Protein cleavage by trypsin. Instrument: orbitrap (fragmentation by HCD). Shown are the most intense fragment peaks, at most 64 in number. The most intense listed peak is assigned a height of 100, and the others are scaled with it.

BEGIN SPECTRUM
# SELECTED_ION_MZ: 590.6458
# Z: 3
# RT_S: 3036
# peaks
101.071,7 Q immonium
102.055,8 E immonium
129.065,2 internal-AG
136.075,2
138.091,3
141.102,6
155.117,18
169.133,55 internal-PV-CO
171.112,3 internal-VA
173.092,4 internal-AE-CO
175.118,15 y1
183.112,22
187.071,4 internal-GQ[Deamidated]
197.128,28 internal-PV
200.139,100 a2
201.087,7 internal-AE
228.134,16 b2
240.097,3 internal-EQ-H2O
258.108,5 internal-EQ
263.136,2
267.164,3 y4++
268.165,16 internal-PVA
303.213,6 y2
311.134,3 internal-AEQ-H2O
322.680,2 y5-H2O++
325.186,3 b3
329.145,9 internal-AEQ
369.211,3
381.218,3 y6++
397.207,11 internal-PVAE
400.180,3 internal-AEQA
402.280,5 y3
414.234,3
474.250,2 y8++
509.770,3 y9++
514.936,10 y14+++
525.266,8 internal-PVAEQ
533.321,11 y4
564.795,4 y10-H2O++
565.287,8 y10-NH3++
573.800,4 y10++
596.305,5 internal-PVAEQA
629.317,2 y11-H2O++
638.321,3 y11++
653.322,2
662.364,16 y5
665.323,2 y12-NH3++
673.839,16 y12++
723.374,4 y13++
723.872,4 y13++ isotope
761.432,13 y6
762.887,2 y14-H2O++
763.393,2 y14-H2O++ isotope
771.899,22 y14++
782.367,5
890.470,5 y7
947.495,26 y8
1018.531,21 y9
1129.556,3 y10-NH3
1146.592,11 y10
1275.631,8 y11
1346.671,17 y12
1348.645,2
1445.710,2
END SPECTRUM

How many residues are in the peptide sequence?
Residue count: 16.

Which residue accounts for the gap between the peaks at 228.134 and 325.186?
Delta = 97.052; match: proline (P) (residue mass 97.053).

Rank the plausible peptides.
* NLPVAEQAGQ[Deamidated]VEMVKR (99%)